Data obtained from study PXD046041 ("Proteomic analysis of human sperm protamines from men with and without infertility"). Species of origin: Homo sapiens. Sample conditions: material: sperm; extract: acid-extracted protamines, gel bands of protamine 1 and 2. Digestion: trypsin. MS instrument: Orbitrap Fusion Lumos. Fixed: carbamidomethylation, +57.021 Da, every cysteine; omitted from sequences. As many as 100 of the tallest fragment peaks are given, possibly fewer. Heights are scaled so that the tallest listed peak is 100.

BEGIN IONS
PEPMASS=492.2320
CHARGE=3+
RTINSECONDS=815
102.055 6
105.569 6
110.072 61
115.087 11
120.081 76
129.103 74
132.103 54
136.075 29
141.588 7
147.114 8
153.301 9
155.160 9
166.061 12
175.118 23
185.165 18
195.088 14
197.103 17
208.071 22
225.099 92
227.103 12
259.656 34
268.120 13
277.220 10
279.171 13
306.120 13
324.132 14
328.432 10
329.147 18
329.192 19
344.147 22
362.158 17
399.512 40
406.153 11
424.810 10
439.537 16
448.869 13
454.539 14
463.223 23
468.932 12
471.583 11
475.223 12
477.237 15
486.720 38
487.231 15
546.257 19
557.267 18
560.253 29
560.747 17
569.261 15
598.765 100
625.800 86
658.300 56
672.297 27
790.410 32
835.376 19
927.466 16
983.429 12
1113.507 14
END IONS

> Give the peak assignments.
102.055: immonium E; 110.072: immonium H; 120.081: immonium F; 132.103: y1; 195.088: int(HG); 197.103: a2; 225.099: b2; 227.103: int(PE); 279.171: y2; 306.120: int(HGE-H2O); 324.132: int(HGE); 344.147: b3-H2O; 362.158: b3; 463.223: y11 3+; 557.267: y9 2+; 598.765: b10 2+; 625.800: y10 2+; 672.297: b11 2+; 790.410: y6; 927.466: y7

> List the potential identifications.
{"SHHGEHERPEFI": 0.99}